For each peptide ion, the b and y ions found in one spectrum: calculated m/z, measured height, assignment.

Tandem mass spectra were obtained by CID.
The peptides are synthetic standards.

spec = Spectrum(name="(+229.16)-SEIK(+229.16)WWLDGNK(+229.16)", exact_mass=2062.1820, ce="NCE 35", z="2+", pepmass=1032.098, mz=[317.202, 376.276, 446.245, 490.319, 547.340, 551.837, 559.329, 644.876, 662.367, 701.418, 752.937, 758.932, 775.451, 787.443, 809.479, 844.464, 874.001, 916.587, 961.530, 1102.666, 1147.610, 1288.745, 1401.829, 1504.868, 1516.856, 1573.878, 1617.952, 1687.921, 1746.994], int=[0.01, 0.11, 0.08, 0.02, 0.98, 0.01, 0.06, 0.03, 0.14, 0.02, 0.07, 0.24, 0.14, 0.01, 0.15, 0.06, 0.03, 0.33, 0.23, 0.18, 0.26, 0.16, 0.12, 0.07, 1.00, 0.02, 0.04, 0.06, 0.01], label=["b_1", "y_1", "b_2", "y_2", "y_3", "b_5++", "b_3", "b_6++", "y_4", "b_7++", "y_8++", "b_8++", "y_5", "b_9++", "y_9++", "b_10++", "y_10++", "b_4", "y_6", "b_5", "y_7", "b_6", "b_7", "y_8", "b_8", "b_9", "y_9", "b_10", "y_10"])

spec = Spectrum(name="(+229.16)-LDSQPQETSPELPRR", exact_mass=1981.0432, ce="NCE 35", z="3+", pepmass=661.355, mz=[214.640, 271.182, 343.254, 384.230, 428.273, 458.281, 478.270, 541.357, 542.791, 545.313, 655.347, 670.399, 673.372, 762.892, 767.452, 770.425, 820.405, 854.484, 898.483, 904.473, 955.532, 1027.526, 1084.575, 1128.573, 1215.605, 1441.701, 1554.785], int=[0.04, 0.39, 0.06, 0.21, 0.22, 0.53, 0.24, 0.10, 0.07, 0.14, 0.07, 0.02, 0.99, 1.00, 0.26, 0.02, 0.15, 0.08, 0.14, 0.44, 0.08, 0.20, 0.04, 0.03, 0.06, 0.11, 0.02], label=["y_3++", "y_4++", "b_1", "y_6++", "y_3", "b_2", "y_8++", "y_4", "y_9++", "b_3", "y_11++", "y_5", "b_4", "y_13++", "y_6", "b_5", "y_14++", "y_7", "b_6", "b_14++", "y_8", "b_7", "y_9", "b_8", "b_9", "b_11", "b_12"])

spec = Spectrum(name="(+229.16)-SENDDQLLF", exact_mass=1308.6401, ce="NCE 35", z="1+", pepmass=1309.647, mz=[446.245, 560.288, 675.315, 790.342, 918.400, 1031.484, 1144.568], int=[0.03, 0.03, 0.28, 0.67, 0.38, 0.76, 1.00], label=["b_2", "b_3", "b_4", "b_5", "b_6", "b_7", "b_8"])

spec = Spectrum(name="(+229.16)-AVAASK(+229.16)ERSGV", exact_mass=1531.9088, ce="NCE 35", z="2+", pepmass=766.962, mz=[274.145, 301.207, 400.276, 418.241, 452.774, 471.313, 493.824, 496.290, 531.809, 542.350, 547.283, 558.345, 567.327, 616.862, 629.382, 636.395, 679.911, 708.422, 904.541, 986.640, 991.573, 1062.610, 1115.682, 1133.648, 1232.716, 1358.816], int=[0.02, 0.51, 0.61, 0.39, 0.03, 0.48, 0.07, 0.04, 0.02, 0.34, 0.11, 0.20, 0.09, 0.21, 0.09, 0.60, 0.35, 0.99, 0.14, 0.11, 0.52, 0.43, 0.48, 1.00, 0.50, 0.16], label=["y_5++", "b_1", "b_2", "y_4", "y_6++", "b_3", "b_6++", "y_7++", "y_8++", "b_4", "y_5", "b_7++", "y_9++", "y_10++", "b_5", "b_8++", "b_9++", "b_10++", "y_6", "b_6", "y_7", "y_8", "b_7", "y_9", "y_10", "b_9"])

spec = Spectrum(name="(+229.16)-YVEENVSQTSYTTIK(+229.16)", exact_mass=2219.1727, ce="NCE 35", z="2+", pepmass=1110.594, mz=[376.276, 393.234, 489.360, 492.302, 590.407, 621.345, 629.348, 691.455, 750.387, 800.425, 854.518, 864.430, 864.946, 914.481, 941.551, 963.498, 1042.598, 1050.531, 1170.657, 1178.589, 1257.689, 1279.637, 1356.757, 1366.669, 1470.800, 1529.732, 1599.843, 1630.780, 1728.885, 1731.828, 1827.954, 1844.911], int=[0.44, 0.26, 0.16, 0.27, 0.23, 0.46, 0.03, 0.29, 0.50, 0.02, 0.32, 0.92, 0.24, 0.02, 0.35, 0.91, 0.54, 0.34, 0.23, 0.23, 1.00, 0.32, 0.20, 0.16, 0.35, 0.07, 0.23, 0.14, 0.20, 0.05, 0.30, 0.11], label=["y_1", "b_1", "y_2", "b_2", "y_3", "b_3", "y_9++", "y_4", "b_4", "y_12++", "y_5", "b_5", "y_13++", "y_14++", "y_6", "b_6", "y_7", "b_7", "y_8", "b_8", "y_9", "b_9", "y_10", "b_10", "y_11", "b_11", "y_12", "b_12", "y_13", "b_13", "y_14", "b_14"])

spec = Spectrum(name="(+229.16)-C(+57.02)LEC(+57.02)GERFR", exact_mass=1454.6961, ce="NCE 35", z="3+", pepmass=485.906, mz=[175.119, 239.648, 304.169, 322.187, 332.680, 390.201, 412.695, 477.217, 478.288, 503.285, 533.759, 567.765, 632.328, 641.299, 664.353, 792.358, 824.383, 849.380, 978.422], int=[0.07, 0.13, 0.02, 0.08, 0.03, 0.18, 1.00, 0.05, 0.03, 0.25, 0.07, 0.22, 0.57, 0.16, 0.02, 0.02, 0.01, 0.02, 0.05], label=["y_1", "y_3++", "y_4++", "y_2", "y_5++", "b_1", "y_6++", "y_7++", "y_3", "b_2", "y_8++", "b_7++", "b_3", "b_8++", "y_5", "b_4", "y_6", "b_5", "b_6"])

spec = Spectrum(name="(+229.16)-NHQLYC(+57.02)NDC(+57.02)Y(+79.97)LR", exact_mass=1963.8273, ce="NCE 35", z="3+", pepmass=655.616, mz=[241.140, 288.203, 305.169, 344.213, 346.135, 361.711, 403.649, 443.243, 460.670, 481.272, 523.258, 531.233, 540.686, 580.279, 609.331, 622.217, 637.793, 678.759, 691.263, 717.808, 722.415, 742.789, 806.290, 811.318, 839.323, 885.478, 895.865, 920.333, 1045.509, 1080.364, 1243.427, 1356.511], int=[0.04, 0.02, 0.54, 0.06, 0.02, 0.46, 0.01, 0.25, 0.02, 0.32, 0.13, 0.08, 0.13, 0.14, 0.20, 1.00, 0.42, 0.03, 0.17, 0.03, 0.18, 0.03, 0.15, 0.04, 0.05, 0.11, 0.08, 0.23, 0.03, 0.12, 0.15, 0.03], label=["b_2++", "y_2", "b_3++", "b_1", "y_4++", "b_4++", "y_5++", "b_5++", "y_6++", "b_2", "b_6++", "y_3", "y_7++", "b_7++", "b_3", "y_8++", "b_8++", "y_9++", "y_4", "b_9++", "b_4", "y_10++", "y_5", "y_11++", "b_10++", "b_5", "b_11++", "y_6", "b_6", "y_7", "y_8", "y_9"])